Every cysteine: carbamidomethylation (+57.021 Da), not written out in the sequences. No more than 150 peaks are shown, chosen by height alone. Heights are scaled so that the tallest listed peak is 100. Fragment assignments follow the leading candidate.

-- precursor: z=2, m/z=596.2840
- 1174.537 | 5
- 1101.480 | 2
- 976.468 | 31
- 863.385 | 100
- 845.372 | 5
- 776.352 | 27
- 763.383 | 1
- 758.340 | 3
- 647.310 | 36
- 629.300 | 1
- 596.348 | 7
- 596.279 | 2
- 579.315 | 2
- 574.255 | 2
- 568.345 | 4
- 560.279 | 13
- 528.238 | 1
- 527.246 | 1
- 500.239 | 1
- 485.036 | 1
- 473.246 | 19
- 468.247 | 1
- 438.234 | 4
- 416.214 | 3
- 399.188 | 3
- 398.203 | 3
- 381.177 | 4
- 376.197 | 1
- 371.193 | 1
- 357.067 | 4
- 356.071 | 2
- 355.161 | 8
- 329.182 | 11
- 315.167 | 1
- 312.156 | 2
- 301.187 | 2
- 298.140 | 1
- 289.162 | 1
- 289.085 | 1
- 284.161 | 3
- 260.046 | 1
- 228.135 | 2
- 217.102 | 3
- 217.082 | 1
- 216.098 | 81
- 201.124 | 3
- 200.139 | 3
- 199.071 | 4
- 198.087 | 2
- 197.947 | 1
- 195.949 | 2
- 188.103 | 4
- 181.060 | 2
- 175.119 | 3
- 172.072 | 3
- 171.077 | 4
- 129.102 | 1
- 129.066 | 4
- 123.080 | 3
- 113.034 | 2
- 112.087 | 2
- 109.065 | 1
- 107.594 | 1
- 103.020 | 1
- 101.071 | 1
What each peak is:
mz,ion
175.119,y1
289.162,y3
376.197,y4
473.246,y5
560.279,y6
647.310,y7
776.352,y8
863.385,y9
976.468,y10
216.098,b2
329.182,b3
416.214,b4
629.300,y7-H2O
758.340,y8-H2O
845.372,y9-H2O
198.087,b2-H2O
199.071,b2-NH3
312.156,b3-NH3
398.203,b4-H2O
399.188,b4-NH3
527.246,b5-H2O
188.103,a2
301.187,a3
200.139,NI-CO internal
201.124,IS internal
217.082,SE internal
228.135,NI internal
315.167,NIS internal
112.087,imm(R-NH3)
217.102,b2 M+1
Shortlist:
- TNISESSPSGGR - firm
Monoisotopic mass: 1190.5527 Da
Explained intensity: 82%
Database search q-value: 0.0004
Protein match: Nuclear pore protein (NbNup93a, W6JPQ7)
Order not fixed by the main ion series: T1-N2

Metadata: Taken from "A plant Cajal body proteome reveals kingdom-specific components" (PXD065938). Sample from Nicotiana benthamiana. Recorded for this sample: material: leaf nuclear fractions and isolated Cajal bodies; extract: fluorescence-activated sorted nuclei and particles, crosslink reversed; method: label-free, Orbitrap Exploris 480, top20 HCD; pooled peak list. Peptides were generated by digestion with trypsin. Note that fragments of known charge are reported as if singly charged.